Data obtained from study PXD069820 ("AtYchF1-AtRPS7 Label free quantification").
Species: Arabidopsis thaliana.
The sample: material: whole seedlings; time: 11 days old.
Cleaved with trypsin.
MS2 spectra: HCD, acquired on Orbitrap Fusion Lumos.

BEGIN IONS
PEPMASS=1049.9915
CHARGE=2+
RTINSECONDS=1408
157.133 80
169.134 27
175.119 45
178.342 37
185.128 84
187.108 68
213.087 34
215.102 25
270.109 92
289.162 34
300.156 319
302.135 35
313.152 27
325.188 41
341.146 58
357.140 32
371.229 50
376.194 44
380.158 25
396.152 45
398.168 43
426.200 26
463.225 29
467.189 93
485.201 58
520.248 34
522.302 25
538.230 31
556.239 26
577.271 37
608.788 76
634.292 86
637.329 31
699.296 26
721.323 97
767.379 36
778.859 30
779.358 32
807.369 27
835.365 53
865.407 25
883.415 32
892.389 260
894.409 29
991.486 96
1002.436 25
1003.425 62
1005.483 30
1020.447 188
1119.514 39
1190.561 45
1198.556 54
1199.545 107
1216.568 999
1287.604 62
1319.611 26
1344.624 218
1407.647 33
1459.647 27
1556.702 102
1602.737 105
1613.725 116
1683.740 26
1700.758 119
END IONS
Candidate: AIDVSGPDGAPVQGNSGGGSSGGR (prob. 0.99)
Mods: none
Molecular formula: C83H135N29O35
Precursor error: +0.4 ppm
Matched intensity: 81%
Backbone bonds with an ion: 21 of 23
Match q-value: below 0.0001
Order taken from the database: A1-I2
Labelled peaks:
1216.568: y14
300.156: b3
892.389: y11
1344.624: y16
1020.447: y12
1700.758: y20
1613.725: y19
1199.545: y14-NH3
1556.702: y18
721.323: y9
270.109: GPD internal
634.292: y8
185.128: b2
157.133: a2
608.788: y14++
187.108: VS internal
1003.425: y12-NH3
1287.604: y15
341.146: PDGA internal
1198.556: y14-H2O
835.365: y10
175.119: y1
1190.561: b13-NH3
376.194: y4
325.188: PVQ internal
1119.514: y13
577.271: y7
302.135: DVS internal
520.248: y6
213.087: PD internal
289.162: y3
357.140: SGPD internal
883.415: b10
779.358: y18++ isotope
778.859: y18++
463.225: y5
807.369: y19++
1459.647: y17
1683.740: y20-NH3
215.102: DV internal
1002.436: y12-H2O
865.407: b10-H2O